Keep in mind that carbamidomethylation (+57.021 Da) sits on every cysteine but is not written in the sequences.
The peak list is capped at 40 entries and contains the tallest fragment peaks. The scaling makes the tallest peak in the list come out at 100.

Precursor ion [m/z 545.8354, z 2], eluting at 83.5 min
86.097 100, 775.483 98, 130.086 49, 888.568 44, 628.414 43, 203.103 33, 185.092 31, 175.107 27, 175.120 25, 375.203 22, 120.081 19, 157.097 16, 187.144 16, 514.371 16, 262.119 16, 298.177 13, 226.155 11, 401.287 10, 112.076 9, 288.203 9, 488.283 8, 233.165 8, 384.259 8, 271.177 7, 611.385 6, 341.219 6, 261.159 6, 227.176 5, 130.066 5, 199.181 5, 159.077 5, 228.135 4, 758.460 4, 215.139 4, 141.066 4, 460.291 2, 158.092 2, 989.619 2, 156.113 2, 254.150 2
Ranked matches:
#1 TTIFNLLLR (secure)
Precursor mass error: +1.5 ppm; Matched intensity: 84%; Bonds covered: 8 of 8; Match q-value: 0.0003; Protein match: Lipid A ABC exporter family, fused ATPase and inner membrane subunits (HYPDE_35863, N0B5L6); Residues the ladder does not order: none
Identified fragments:
86.097 100 "imm L/I", 775.483 98 "y6", 130.086 49 "unassigned", 888.568 44 "y7", 628.414 43 "y5", 203.103 33 "b2", 185.092 31 "b2-H2O", 175.107 27 "a2", 175.120 25 "y1", 375.203 22 "internal IFN", 120.081 19 "imm F", 157.097 16 "unassigned", 187.144 16 "internal TI-CO", 514.371 16 "y4", 262.119 16 "internal FN", 298.177 13 "b3-H2O", 226.155 11 "unassigned", 401.287 10 "y3", 112.076 9 "unassigned", 288.203 9 "y2", 488.283 8 "unassigned", 233.165 8 "internal IF-CO", 384.259 8 "y3-NH3", 271.177 7 "y2-NH3", 611.385 6 "y5-NH3", 341.219 6 "internal NLL", 261.159 6 "internal IF", 227.176 5 "internal LL", 130.066 5 "unassigned", 199.181 5 "internal LL-CO", 159.077 5 "unassigned", 228.135 4 "internal NL", 758.460 4 "y6-NH3", 215.139 4 "internal TI", 141.066 4 "unassigned", 460.291 2 "unassigned", 158.092 2 "y1-NH3", 989.619 2 "y8", 156.113 2 "unassigned", 254.150 2 "unassigned"

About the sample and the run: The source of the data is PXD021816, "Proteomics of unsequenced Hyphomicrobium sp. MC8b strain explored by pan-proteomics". Sample source (organism): Hyphomicrobium sp. MC8b. Sample conditions: strain: MC8b; material: cells; medium: mineral minimal medium; time: exponential phase; genome: PRJEB40967. Proteolysis was carried out with trypsin. Instrument for these spectra: Q Exactive HF.